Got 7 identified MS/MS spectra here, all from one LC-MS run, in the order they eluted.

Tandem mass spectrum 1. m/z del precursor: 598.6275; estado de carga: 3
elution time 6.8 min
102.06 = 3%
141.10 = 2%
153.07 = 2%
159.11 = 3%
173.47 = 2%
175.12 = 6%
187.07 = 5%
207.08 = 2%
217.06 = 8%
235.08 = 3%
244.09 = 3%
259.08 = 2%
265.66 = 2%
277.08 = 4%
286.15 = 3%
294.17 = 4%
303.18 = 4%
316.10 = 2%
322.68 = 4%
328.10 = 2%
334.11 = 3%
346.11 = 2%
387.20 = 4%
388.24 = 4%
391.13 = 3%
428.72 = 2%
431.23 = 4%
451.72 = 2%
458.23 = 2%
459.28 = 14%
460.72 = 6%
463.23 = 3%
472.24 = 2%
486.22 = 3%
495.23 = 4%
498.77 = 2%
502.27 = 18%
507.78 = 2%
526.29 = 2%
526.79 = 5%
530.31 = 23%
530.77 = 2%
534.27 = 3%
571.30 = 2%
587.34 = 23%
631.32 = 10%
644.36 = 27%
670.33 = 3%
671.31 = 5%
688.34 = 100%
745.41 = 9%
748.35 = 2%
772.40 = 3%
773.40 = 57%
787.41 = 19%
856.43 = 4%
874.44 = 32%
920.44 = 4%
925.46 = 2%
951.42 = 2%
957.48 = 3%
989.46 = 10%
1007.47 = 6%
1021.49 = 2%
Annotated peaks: 102.06 imm. E, 175.12 y(1), 187.07 internal-GE, 207.08 internal-M[Oxidation]S-CO, 217.06 internal-M[Oxidation]S-H2O, 235.08 internal-M[Oxidation]S, 244.09 internal-GGE, 259.08 internal-EM[Oxidation]-H2O, 277.08 internal-EM[Oxidation], 286.15 y(2)-NH3, 303.18 y(2), 316.10 internal-GEM[Oxidation]-H2O, 334.11 internal-GEM[Oxidation], 388.24 b(2), 391.13 internal-GGEM[Oxidation], 428.72 y(8)-H2O++, 459.28 b(3), 502.27 y(4), 530.31 b(4), 587.34 b(5), 631.32 y(5), 644.36 b(6), 670.33 y(6)-H2O, 671.31 y(6)-NH3, 688.34 y(6), 745.41 a(7), 773.40 b(7), 787.41 y(7), 856.43 y(8)-H2O, 874.44 y(8), 920.44 b(8), 957.48 y(9)-CH4SO, 989.46 b(9)-H2O, 1007.47 b(9)
Best candidate: [TMT6plex]-SAAAGGEM[Oxidation]SVGEAQQR, probability 99%
Elemental formula: C68[13C]4H121N22[15N]O28S
Precursor mass error: +1.7 ppm
Source protein: Uncharacterized protein (CHLRE_03g172950v5, A0A2K3DX78)

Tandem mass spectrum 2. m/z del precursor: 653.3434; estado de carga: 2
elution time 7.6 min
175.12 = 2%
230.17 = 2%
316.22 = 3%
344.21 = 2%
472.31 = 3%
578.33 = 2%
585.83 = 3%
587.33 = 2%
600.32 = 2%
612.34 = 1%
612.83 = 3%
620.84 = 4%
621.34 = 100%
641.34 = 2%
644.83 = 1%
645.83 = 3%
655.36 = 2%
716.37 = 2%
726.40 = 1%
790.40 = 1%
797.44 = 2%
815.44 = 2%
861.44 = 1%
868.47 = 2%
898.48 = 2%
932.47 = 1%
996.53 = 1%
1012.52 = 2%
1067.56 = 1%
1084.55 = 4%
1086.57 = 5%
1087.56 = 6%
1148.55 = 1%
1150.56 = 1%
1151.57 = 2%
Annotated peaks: 175.12 y(1), 230.17 whole tag, 316.22 a(1), 344.21 b(1), 587.33 y(6), 621.34 precursor-CH4SO++, 644.83 precursor-NH3++, 655.36 b(4)-CH4SO, 716.37 y(7), 726.40 b(5)-CH4SO, 790.40 b(5), 797.44 b(6)-CH4SO, 815.44 y(8), 861.44 b(6), 868.47 b(7)-CH4SO, 898.48 y(9)-CH4SO, 932.47 b(7), 996.53 b(8)-CH4SO, 1067.56 b(9)-CH4SO
Best candidate: [TMT6plex]-NM[Oxidation]VEAAAQAR, probability 90%
Elemental formula: C50[13C]4H93N16[15N]O18S
Precursor mass error: +1.0 ppm

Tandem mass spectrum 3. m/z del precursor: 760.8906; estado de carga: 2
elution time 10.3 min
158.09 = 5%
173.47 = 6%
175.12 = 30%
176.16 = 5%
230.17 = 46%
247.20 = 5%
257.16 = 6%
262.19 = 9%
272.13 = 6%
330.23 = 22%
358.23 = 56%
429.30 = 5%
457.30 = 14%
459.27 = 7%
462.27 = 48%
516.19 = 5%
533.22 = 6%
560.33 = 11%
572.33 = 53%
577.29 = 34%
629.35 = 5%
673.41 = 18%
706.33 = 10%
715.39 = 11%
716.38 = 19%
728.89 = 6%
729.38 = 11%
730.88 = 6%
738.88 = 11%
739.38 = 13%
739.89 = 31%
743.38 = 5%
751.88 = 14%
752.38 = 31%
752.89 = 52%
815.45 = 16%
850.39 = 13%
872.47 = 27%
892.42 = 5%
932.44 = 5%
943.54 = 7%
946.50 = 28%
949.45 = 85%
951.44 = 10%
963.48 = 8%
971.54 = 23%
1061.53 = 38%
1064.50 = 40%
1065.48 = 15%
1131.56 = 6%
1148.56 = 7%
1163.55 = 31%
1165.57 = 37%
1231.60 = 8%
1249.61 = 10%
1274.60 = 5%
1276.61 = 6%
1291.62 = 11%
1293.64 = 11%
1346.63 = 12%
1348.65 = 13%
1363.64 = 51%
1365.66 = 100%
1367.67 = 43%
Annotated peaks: 158.09 y(1)-NH3, 175.12 y(1), 230.17 whole tag, 272.13 y(2)-NH3, 330.23 a(1), 358.23 b(1), 429.30 a(2), 457.30 b(2), 533.22 y(4)-NH3, 572.33 b(3), 629.35 b(4), 706.33 y(6), 716.38 b(5), 751.88 precursor-H2O++, 752.38 precursor-NH3++, 752.89 precursor-NH3++ isotope, 815.45 b(6), 872.47 b(7), 892.42 y(8), 943.54 a(8), 949.45 y(9), 971.54 b(8), 1131.56 b(9), 1163.55 y(11)
Best candidate: [TMT6plex]-QVDGSVGVC[Carbamidomethyl]TNR, probability 99%
Elemental formula: C58[13C]4H106N19[15N]O22S
Precursor mass error: +3.3 ppm
Source protein: Kazal-like domain-containing protein (CHLRE_14g632450v5, A0A2K3CYT0)

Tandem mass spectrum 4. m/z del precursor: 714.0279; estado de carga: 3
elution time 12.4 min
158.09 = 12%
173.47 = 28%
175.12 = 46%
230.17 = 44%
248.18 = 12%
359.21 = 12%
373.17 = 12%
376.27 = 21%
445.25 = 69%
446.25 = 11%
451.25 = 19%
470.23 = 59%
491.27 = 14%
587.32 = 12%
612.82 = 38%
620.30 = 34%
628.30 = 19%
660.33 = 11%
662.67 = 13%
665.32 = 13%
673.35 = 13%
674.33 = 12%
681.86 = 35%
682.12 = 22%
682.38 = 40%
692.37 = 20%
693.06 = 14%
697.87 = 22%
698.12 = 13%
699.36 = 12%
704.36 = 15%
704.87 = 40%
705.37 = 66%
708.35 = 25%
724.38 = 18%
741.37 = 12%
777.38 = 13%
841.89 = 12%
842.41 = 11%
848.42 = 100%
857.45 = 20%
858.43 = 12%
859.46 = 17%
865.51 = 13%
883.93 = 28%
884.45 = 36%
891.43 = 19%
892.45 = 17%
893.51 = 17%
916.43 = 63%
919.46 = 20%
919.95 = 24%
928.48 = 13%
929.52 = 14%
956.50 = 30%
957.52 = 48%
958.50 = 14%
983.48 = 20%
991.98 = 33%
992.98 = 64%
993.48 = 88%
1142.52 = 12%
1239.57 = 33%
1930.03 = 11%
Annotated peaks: 158.09 y(1)-NH3, 175.12 y(1), 230.17 whole tag, 359.21 b(1), 445.25 y(4), 451.25 b(6)++, 491.27 b(7)-NH3++, 587.32 b(3), 612.82 b(9)++, 620.30 y(11)++, 708.35 precursor-NH3+++, 741.37 b(11)++, 777.38 y(14)++, 841.89 y(15)++, 848.42 b(13)++, 883.93 b(14)++, 884.45 b(6)-NH3, 891.43 y(16)++, 916.43 y(8), 919.46 b(15)++, 983.48 b(16)++, 1142.52 y(10), 1239.57 y(11)
Best candidate: [TMT6plex]-EVESARPPEPC[Carbamidomethyl]VDAAQR, probability 99%
Elemental formula: C86[13C]4H147N26[15N]O31S
Precursor mass error: +1.7 ppm

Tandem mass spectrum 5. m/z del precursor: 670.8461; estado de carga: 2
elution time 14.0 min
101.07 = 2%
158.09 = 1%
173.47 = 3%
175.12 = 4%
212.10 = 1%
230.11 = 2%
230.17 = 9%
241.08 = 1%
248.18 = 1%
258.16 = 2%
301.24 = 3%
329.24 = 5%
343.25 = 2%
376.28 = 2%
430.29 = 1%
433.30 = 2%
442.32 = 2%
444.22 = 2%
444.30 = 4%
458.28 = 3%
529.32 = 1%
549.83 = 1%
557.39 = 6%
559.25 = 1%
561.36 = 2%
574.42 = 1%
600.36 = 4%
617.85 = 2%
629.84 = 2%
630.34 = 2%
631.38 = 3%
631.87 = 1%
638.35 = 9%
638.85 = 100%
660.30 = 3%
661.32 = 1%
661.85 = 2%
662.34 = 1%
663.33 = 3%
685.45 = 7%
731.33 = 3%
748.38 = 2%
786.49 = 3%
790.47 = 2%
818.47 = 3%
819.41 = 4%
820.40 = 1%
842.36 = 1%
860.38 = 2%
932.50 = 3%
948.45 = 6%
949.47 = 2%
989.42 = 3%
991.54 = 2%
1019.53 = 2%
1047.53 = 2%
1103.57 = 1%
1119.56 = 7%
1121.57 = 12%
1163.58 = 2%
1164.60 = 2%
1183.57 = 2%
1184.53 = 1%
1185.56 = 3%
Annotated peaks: 158.09 y(1)-NH3, 175.12 y(1), 230.17 whole tag, 258.16 y(2)-CH4SO, 301.24 a(1), 329.24 b(1), 430.29 a(2), 458.28 b(2), 529.32 b(3), 600.36 b(4), 638.85 precursor-CH4SO++, 662.34 precursor-NH3++, 748.38 y(7)-CH4SO, 790.47 a(6), 818.47 b(6), 819.41 y(8)-CH4SO, 932.50 b(7), 948.45 y(9)-CH4SO, 991.54 a(8), 1019.53 b(8)
Best candidate: [TMT6plex]-VEAAAFNSM[Oxidation]R, probability 90%
Elemental formula: C54[13C]4H94N15[15N]O18S
Precursor mass error: +1.4 ppm
Source protein: Ion transport domain-containing protein (CHLRE_10g434600v5, A0A2K3DA34)

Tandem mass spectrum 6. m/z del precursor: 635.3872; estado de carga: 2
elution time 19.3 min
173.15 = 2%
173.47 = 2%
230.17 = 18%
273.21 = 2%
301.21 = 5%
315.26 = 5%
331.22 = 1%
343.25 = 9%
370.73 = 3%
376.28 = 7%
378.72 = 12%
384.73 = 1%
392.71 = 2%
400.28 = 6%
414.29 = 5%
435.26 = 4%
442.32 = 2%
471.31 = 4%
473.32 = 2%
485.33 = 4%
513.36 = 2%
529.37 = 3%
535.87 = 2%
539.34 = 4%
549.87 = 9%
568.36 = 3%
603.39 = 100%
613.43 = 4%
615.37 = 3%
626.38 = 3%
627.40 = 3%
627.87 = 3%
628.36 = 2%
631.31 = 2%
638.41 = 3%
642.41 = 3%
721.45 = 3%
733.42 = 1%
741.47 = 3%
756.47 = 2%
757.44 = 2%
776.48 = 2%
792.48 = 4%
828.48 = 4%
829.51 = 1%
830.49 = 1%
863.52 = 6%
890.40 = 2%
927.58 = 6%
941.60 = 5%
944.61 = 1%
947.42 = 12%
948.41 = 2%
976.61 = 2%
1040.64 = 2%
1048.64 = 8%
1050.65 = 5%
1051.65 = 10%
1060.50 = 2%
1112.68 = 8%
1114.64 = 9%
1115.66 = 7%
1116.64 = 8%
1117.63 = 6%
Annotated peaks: 230.17 whole tag, 315.26 a(1), 343.25 b(1), 376.28 y(1), 414.29 b(2), 485.33 b(3), 539.34 y(2), 568.36 b(4)-CH4SO, 603.39 precursor-CH4SO++, 626.38 precursor-H2O++, 638.41 y(3), 721.45 y(4)-CH4SO, 792.48 y(5)-CH4SO, 830.49 b(6)-CH4SO, 863.52 y(6)-CH4SO
Best candidate: [TMT6plex]-LAAM[Oxidation]VYK[TMT6plex], probability 90%
Elemental formula: C53[13C]8H102N10[15N]2O14S
Precursor mass error: +2.4 ppm
Source protein: Clathrin heavy chain (CHLRE_02g101400v5, A0A2K3E2B8)

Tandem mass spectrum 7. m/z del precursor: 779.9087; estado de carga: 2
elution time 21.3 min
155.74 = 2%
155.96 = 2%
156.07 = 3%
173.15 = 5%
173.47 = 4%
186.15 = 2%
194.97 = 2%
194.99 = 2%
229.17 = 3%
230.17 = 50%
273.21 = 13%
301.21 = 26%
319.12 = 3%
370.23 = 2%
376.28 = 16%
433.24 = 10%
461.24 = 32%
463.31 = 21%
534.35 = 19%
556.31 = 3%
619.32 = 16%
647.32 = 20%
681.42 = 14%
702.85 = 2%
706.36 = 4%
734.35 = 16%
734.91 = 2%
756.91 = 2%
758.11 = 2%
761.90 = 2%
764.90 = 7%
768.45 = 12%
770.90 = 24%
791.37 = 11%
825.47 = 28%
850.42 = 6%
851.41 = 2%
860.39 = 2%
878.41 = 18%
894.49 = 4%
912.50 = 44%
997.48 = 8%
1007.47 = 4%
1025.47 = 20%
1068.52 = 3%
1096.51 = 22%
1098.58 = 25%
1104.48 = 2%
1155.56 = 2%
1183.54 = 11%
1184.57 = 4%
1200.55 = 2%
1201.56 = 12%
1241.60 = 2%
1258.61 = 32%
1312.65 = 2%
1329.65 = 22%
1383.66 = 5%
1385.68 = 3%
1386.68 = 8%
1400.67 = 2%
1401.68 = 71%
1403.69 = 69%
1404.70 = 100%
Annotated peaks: 230.17 whole tag, 273.21 a(1), 301.21 b(1), 376.28 y(1), 433.24 a(2), 461.24 b(2), 463.31 y(2), 534.35 y(3), 619.32 a(3), 647.32 b(3), 681.42 y(4), 706.36 a(4), 734.35 b(4), 768.45 y(5), 770.90 precursor-H2O++, 791.37 b(5), 825.47 y(6), 850.42 a(6), 860.39 b(6)-H2O, 878.41 b(6), 894.49 y(7)-H2O, 912.50 y(7), 997.48 a(7), 1007.47 b(7)-H2O, 1025.47 b(7), 1068.52 a(8), 1096.51 b(8), 1098.58 y(8), 1183.54 b(9), 1258.61 y(9)
Best candidate: [TMT6plex]-AC[Carbamidomethyl]WSGSFASK[TMT6plex], probability 99%
Elemental formula: C64[13C]8H109N15[15N]2O19S
Precursor mass error: +0.8 ppm

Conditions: The specimen is from Chlamydomonas reinhardtii. The study examines extracellular vesicles released by the green microalga Chlamydomonas reinhardtii at different growth stages and under nitrogen depletion. EV proteomes were compared across logarithmic growth, nitrogen depletion and plateau (stationary) stage cultures, each in triplicate. Conditions of this sample: material: extracellular vesicles from culture medium. The protease used was trypsin. MS/MS on Orbitrap Fusion, fragmentation by HCD.